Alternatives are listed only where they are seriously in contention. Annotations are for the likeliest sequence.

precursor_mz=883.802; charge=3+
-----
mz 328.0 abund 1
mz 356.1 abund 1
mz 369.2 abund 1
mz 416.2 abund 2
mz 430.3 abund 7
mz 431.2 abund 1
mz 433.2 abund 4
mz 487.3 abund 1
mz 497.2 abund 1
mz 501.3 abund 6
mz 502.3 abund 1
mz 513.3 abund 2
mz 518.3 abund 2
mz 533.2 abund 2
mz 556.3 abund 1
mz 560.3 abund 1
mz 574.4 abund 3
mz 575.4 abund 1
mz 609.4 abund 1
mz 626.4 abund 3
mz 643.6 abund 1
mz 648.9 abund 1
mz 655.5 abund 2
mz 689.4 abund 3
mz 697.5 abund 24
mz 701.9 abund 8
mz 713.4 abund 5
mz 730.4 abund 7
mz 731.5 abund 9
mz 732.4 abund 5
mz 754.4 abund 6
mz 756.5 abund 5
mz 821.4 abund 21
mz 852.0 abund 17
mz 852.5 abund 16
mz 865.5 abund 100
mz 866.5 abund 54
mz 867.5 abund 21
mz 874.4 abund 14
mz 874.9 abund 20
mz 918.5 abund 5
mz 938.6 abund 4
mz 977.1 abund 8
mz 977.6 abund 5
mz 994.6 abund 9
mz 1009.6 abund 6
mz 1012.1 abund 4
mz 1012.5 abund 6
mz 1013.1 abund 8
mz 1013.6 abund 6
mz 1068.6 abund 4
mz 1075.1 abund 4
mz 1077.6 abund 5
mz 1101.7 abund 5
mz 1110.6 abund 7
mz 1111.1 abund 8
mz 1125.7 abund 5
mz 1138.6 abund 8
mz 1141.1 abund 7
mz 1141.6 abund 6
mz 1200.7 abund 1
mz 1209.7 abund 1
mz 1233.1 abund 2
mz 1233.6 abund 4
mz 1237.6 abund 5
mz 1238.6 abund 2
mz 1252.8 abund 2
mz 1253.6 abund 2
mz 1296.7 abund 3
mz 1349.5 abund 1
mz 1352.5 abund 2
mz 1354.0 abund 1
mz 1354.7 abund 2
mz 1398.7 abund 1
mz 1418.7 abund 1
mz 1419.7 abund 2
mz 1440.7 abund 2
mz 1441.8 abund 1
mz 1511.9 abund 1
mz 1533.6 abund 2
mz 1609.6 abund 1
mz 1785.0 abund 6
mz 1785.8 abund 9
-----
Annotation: y4 = 430.3; y5 +A = 501.3; y7 +PV = 697.5; y9 +PA = 865.5; y9(2+) = 433.2; y10 +E = 994.6; y12 +GS = 1138.6; y14 +SA = 1296.7; y17(2+) +SRT = 821.4; y21(2+) = 1012.5; y23(2+) +QE = 1141.1; b6 = 626.4; b7 +Q = 754.4; b9 +LA = 938.6; b10 +A = 1009.6; b15 = 1511.9; b15(2+) = 756.5; b18 +GSE = 1785.0; b20(2+) +PA = 977.1; b22(2+) +PV = 1075.1; b23(2+) +A = 1110.6; b23-18(2+) = 1101.7; y4 isotope = 431.2; y5 isotope = 502.3; y9 isotope = 866.5
Proposed peptide: LAALQEQLAASRTSAGSEPAPVAPASR
Confidence: secure
Not ruled out: none in contention
Mods: none
Chemical formula: C112H189N35O39
Matched intensity: 55%
Bond coverage: 12 of 26
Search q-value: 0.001
Protein's organism: Acidithiobacillus caldus
Precursor neutral mass: 2648.384 Da

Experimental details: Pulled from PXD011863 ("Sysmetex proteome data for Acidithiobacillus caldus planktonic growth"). The sample comes from Acidithiobacillus caldus. Conditions of this sample: material: planktonic cells. Digestion of the proteins employed trypsin. Data were collected on LTQ Orbitrap Elite. Fragment tolerance: 0.5 m/z.